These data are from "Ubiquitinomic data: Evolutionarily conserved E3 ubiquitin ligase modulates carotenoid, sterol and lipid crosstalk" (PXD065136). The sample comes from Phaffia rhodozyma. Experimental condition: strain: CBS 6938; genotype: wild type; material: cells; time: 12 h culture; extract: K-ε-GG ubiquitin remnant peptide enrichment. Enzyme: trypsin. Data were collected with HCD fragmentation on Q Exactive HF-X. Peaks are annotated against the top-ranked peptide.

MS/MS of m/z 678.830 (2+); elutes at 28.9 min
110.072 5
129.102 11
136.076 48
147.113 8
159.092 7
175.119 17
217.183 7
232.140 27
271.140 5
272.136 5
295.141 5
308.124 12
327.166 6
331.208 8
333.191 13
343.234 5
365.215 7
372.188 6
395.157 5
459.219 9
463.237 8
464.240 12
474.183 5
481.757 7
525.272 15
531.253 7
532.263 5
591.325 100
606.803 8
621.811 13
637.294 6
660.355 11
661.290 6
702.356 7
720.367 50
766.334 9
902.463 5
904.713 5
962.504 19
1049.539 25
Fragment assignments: 136.076 imm(Y) | 175.119 y1 | 232.140 y2 | 308.124 b3 | 331.208 y3 | 372.188 int(K(+114.04)E) | 395.157 b4 | 459.219 int(SK(+114.04)E) | 481.757 y7 2+ | 525.272 y8 2+ | 591.325 y5 | 606.803 y9 2+ | 637.294 b5 | 702.356 y6-H2O | 720.367 y6 | 766.334 b6 | 962.504 y7 | 1049.539 y8
Plausible peptides:
1. SGYSK(+114.04)EPYVGR, 0.99
Mods: a diglycine remnant of ubiquitin on K5 | Calculated monoisotopic mass: 1355.6470 Da | Matched intensity: 70% | Bond coverage: 8 of 10 | Source protein: Beta-1,6-N-acetylglucosaminyltransferase, contains WSC domain (A0A0F7SNL6) | Residues: 349-359 | Taxon: Phaffia rhodozyma